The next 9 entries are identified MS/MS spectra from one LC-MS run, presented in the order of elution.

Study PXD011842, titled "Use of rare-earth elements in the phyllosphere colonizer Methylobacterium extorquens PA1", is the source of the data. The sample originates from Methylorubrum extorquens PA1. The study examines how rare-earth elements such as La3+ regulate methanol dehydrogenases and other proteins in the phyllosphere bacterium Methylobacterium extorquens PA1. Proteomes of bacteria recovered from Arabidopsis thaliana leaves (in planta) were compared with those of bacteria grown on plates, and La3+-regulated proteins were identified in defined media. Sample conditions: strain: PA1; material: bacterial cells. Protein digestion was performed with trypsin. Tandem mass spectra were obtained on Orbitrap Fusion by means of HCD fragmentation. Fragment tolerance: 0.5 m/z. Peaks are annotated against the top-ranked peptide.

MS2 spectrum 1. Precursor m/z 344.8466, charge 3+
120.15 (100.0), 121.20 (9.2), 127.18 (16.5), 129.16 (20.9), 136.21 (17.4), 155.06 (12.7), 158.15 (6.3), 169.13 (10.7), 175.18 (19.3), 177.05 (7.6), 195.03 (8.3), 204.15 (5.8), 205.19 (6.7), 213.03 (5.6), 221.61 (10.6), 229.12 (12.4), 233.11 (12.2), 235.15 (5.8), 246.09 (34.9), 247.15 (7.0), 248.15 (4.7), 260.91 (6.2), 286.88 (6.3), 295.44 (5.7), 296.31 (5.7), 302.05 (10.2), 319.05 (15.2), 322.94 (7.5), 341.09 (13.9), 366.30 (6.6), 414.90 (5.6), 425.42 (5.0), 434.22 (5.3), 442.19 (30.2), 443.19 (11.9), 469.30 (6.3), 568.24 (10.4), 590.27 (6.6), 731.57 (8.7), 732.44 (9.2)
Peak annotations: immonium F 120.15 | y_3 341.09 | b_4^2 233.11 | y_5 568.24 | b_3 302.05 | a_2 177.05 | y_6^2 366.30 | y_4 469.30 | y_2 204.15 | y_4^2 235.15
Ranking:
1) FGPYVQHGK - 99%

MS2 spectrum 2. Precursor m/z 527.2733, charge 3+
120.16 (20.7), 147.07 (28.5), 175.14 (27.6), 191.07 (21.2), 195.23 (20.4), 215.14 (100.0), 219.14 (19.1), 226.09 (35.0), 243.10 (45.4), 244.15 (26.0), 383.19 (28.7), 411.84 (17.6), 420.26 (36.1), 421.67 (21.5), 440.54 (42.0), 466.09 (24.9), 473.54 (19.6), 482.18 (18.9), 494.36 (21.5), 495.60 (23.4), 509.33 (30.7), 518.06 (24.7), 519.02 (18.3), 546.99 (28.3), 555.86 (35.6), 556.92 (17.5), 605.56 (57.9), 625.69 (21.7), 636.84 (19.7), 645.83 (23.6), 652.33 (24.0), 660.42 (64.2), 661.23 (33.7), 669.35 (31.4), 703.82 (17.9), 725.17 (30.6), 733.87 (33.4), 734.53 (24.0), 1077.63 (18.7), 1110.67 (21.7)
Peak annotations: a_2 215.14 | y_10^2 605.56 | b_2 243.10 | y_9^2 555.86 | y_2-H2O 226.09 | y_12^2 733.87 | y_4 509.33 | y_1 147.07 | y_9-H2O^2 546.99 | y_2 244.15 | y_9 1110.67 | immonium F 120.16 | y_8^2 482.18
Ranking:
1) LEQVFEMHGHKPK - 99%

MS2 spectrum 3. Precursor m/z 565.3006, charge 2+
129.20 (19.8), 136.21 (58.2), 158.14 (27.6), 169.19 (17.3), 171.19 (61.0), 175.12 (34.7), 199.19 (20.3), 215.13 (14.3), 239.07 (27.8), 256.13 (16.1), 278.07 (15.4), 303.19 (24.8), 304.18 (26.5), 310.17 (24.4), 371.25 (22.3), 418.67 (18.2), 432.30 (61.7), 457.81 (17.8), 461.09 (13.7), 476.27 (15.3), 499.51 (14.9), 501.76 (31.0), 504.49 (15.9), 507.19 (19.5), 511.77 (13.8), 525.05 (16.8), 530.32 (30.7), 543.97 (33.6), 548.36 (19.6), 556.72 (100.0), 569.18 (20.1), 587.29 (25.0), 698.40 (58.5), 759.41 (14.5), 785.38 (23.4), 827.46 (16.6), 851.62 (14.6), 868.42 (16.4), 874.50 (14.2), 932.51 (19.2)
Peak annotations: precursor-H2O^2 556.72 | y_4 432.30 | b_6 698.40 | y_1 175.12 | b_2-NH3 239.07 | y_1-NH3 158.14 | y_3 303.19 | b_3 371.25 | b_7 827.46 | b_2 256.13 | y_7 759.41 | y_2-NH3 215.13 | y_8 874.50
Ranking:
1) VRDLVDEAGR - 98%

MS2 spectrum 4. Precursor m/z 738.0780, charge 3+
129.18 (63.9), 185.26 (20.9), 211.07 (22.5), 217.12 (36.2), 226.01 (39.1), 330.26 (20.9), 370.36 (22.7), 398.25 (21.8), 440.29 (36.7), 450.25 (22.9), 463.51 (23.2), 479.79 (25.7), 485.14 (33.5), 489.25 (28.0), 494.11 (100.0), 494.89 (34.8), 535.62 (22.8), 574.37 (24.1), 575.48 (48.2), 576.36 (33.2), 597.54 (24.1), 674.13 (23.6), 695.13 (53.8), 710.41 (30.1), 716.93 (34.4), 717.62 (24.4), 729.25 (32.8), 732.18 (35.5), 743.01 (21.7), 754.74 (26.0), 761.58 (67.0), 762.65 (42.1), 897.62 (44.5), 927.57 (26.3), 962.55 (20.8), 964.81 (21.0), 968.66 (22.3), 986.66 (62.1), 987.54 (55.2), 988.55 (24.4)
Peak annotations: y_9^2 494.11 | y_7 761.58 | y_9 986.66 | y_5 575.48 | b_9 897.62 | y_7+i 762.65 | precursor-H2O^3 732.18 | b_5 489.25 | y_14-H2O^2 754.74 | b_14-H2O^2 717.62 | y_10-H2O^2 535.62 | b_4-H2O 370.36
Ranking:
1) SATKTPTPLLDTPQSVSVITR - 90%

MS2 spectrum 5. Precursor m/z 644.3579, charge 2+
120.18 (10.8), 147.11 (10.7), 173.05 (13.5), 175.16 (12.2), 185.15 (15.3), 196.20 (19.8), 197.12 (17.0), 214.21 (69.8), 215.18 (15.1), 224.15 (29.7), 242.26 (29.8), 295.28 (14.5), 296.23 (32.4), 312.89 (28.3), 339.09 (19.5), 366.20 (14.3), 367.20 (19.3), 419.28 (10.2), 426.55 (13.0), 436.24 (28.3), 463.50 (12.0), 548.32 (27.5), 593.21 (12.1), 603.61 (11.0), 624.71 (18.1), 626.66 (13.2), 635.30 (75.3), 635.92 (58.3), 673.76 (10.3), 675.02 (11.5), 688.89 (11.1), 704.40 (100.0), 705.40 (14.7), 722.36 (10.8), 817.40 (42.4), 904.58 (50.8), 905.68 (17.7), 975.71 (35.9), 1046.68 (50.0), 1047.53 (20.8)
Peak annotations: y_6 704.40 | precursor-H2O^2 635.30 | a_2 214.21 | y_8 904.58 | y_10 1046.68 | y_7 817.40 | y_9 975.71 | b_3-NH3 296.23 | b_2 242.26 | b_2-H2O 224.15 | y_4 548.32 | y_10+i 1047.53 | b_4-NH3 367.20 | y_8+i 905.68 | y_6+i 705.40 | b_3-H2O 295.28 | b_4-H2O 366.20 | y_1 175.16 | b_8-H2O 722.36 | y_3 419.28
Ranking:
1) QLAASLGVEMLR - 99%

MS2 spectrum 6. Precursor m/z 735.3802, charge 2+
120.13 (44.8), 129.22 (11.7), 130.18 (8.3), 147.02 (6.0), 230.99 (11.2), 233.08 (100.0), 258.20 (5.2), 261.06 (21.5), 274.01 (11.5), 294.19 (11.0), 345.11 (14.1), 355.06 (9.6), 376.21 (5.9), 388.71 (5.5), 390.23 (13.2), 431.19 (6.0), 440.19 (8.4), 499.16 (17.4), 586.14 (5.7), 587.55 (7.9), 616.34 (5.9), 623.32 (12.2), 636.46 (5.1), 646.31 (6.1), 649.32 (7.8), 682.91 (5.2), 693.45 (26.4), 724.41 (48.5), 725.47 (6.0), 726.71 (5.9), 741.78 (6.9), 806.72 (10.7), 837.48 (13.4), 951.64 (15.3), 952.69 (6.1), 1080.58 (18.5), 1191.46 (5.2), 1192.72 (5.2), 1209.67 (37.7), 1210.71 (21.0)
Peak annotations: a_2 233.08 | y_6 724.41 | y_10 1209.67 | b_2 261.06 | y_10+i 1210.71 | y_9 1080.58 | y_8 951.64 | y_7 837.48 | b_3 390.23 | y_5 623.32 | y_1-H2O 129.22 | y_2 294.19 | y_8+i 952.69 | y_1 147.02 | y_6+i 725.47 | b_5-NH3 616.34 | y_10-NH3 1192.72
Ranking:
1) FIEENITSELFK - 99%

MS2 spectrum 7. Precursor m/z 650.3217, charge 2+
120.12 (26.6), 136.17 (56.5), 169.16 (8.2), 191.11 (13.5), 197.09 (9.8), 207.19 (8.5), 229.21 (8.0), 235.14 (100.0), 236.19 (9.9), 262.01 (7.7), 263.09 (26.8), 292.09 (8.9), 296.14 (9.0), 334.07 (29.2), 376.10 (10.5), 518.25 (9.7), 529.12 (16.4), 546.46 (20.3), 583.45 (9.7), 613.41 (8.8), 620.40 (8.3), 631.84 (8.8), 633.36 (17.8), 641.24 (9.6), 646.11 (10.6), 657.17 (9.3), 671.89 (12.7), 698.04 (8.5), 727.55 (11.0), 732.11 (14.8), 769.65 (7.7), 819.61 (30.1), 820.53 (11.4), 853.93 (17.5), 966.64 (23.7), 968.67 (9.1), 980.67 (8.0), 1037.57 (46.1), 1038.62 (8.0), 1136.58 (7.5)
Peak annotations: a_2 235.14 | y_8 1037.57 | y_6 819.61 | b_3 334.07 | b_2 263.09 | immonium F 120.12 | y_7 966.64 | y_5 633.36 | y_6+i 820.53 | y_4 518.25 | precursor-H2O^2 641.24 | y_8+i 1038.62 | y_9 1136.58
Ranking:
1) YVAFWDLTER - 99%

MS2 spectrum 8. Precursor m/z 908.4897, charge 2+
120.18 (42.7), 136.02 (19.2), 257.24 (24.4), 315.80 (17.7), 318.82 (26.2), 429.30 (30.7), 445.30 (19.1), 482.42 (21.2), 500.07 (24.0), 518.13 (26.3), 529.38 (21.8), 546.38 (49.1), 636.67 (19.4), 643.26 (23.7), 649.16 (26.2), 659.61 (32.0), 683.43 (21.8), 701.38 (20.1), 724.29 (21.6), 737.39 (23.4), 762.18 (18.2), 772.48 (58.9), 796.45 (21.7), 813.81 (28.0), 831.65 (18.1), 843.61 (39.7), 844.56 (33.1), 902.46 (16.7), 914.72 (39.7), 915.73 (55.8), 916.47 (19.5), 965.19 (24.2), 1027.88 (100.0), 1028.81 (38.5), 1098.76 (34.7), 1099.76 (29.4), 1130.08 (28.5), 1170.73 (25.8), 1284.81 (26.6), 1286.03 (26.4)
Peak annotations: y_10 1027.88 | y_7 772.48 | y_5 546.38 | y_8 843.61 | y_9 914.72 | y_10+i 1028.81 | y_11 1098.76 | y_6 659.61 | y_11+i 1099.76 | y_13 1284.81 | y_13^2 643.26 | y_5-NH3 529.38 | b_8-NH3 701.38 | y_4 445.30 | b_10 902.46
Ranking:
1) FAAGGQDAALAALITQAAR - 99%

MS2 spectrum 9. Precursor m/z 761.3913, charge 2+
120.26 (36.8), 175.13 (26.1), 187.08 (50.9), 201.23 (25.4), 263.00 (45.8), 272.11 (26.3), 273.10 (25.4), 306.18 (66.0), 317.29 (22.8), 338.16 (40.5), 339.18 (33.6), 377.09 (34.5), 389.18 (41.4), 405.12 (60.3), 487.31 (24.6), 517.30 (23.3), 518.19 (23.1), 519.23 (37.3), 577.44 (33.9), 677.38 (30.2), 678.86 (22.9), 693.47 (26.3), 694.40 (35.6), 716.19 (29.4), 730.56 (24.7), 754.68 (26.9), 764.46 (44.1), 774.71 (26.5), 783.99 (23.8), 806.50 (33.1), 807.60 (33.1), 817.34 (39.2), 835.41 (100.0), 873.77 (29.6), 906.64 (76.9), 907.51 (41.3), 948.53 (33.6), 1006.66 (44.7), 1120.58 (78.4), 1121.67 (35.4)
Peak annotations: b_2 187.08 | b_4 389.18 | y_2 338.16 | y_6 806.50 | b_7 716.19 | y_5 693.47 | y_1 175.13
Ranking:
1) DAMAEVVLNQLYR - 99%